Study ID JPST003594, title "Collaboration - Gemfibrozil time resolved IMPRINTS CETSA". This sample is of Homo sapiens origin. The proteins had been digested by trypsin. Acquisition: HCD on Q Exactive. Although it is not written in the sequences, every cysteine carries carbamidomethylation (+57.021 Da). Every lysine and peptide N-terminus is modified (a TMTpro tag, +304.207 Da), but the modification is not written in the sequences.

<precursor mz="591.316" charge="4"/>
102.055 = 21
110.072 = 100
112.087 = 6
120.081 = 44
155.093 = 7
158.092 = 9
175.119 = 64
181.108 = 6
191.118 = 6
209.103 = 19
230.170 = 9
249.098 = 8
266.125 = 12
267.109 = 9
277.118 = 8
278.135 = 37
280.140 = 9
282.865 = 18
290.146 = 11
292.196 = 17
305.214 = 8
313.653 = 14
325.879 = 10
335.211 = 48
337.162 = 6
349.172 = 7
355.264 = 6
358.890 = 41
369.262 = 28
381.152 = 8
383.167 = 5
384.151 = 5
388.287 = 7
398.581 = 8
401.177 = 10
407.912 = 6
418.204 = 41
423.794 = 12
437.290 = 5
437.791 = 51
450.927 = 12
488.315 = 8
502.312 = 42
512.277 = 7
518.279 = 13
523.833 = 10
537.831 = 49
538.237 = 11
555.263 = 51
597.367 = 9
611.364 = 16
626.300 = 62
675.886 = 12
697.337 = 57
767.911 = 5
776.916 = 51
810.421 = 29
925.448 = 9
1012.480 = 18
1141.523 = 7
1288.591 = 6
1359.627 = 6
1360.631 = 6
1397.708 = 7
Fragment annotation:
110.07 H immonium
175.12 y1
626.30 y5
697.34 y6
555.26 y4
437.79 b2++
776.92 b8++
537.83 b4++
335.21 b3+++
120.08 F immonium
502.31 b3++
418.20 y3
358.89 b4+++
278.14 y4++
810.42 y7
369.26 b1++
102.06 E immonium
209.10 AH internal
1012.48 y9
292.20 b2+++
611.36 b5++
313.65 y5++
518.28 b8+++
266.13 HQ internal
450.93 b6+++
675.89 b6++
290.15 y2
538.24 y4-NH3
401.18 y3-NH3
925.45 y8
158.09 y1-NH3
280.14 AAH internal
267.11 HE internal
305.21 tag ion
277.12 FE internal
381.15 HQD internal
249.10 HE-H2O internal
349.17 y6++
1141.52 y10
181.11 AH-CO internal
337.16 AHQ internal
1360.63 y12 M+1
1359.63 y12
1288.59 y11
112.09 R-NH3 immonium
407.91 b5+++
767.91 b8-H2O++
Proposed sequence: KHEAFESDLAAHQDR (0.99)
Modifications: only the fixed ones | Molecular formula: C90[13C]14H162N26[15N]4O32 | Calculated monoisotopic mass: 2361.2323 Da | Bonds covered: 14 of 14 | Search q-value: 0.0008 | Observed mass: 2361.235 Da | Stretches of unproven order: none